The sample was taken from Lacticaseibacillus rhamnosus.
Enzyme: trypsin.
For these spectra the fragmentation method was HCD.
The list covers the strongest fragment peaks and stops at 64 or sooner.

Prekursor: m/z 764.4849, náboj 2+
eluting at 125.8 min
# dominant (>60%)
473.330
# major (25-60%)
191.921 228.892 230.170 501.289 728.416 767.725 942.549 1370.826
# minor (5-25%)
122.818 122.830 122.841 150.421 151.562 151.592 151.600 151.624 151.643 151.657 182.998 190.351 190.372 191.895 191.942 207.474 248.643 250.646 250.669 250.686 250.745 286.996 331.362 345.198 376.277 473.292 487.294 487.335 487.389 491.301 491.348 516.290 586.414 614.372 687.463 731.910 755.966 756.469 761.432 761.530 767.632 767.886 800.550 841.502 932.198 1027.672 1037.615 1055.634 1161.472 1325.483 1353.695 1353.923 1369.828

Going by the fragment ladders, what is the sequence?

The precursor appears at m/z 764.4849 with charge 2+; its neutral mass is 1526.955 Da.

y-ion ladder, read starting at the C-terminus, from H2O plus a proton (19.018):
y1 376.277: +357.259 = K(+229.16)
y2 473.330: +97.053 = P
y3 586.414: +113.084 = L/I
y4 687.463: +101.049 = T
y5 800.550: +113.087 = L/I
y7 1027.672: +227.122 = possibly A + R, or L/I + N, or Q + V
Subtracting the last y ion from MH+: 500.29 = possibly D + R, after taking off the terminal +229.16

b series, reading in from the N-terminus, initial value a proton (1.007):
b1 345.198: +344.191 = D with the terminal +229.16
b? 501.289: +156.091 = possibly R, or G + V
b? 614.372: +113.083 = L/I
b? 728.416: +114.044 = N
b? 841.502: +113.086 = L/I
b? 942.549: +101.047 = T
b? 1055.634: +113.085 = L/I
Subtracting water and the last b ion from MH+: 454.32 = possibly K(+229.16) + P

What the steps support is [+229.1629]-D(156.091 Da)LNLTLPK[+229.1629]; they leave the rest open. Leu and Ile weigh the same, so both are written L.

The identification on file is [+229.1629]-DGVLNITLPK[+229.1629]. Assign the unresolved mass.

GV weighs 156.090, for the gap of 156.091.
Calculated mass 1526.944 Da; observed 1526.955 Da.

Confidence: 99%
Peak identities: y2+ (473.330) | tag ion (230.170) | b5+ (728.416) | b7+ (942.549) | b3+ (501.289) | b6+ (841.502) | y4+ (687.463) | y5+ (800.550) | y3+ (586.414) | a3+ (473.292) | b4+ (614.372) | b8-H2O+ (1037.615) | y7+ (1027.672) | b8+ (1055.634) | b1+ (345.198) | precursor-NH3++ iso1 (756.469) | precursor-NH3++ (755.966) | y1+ (376.277)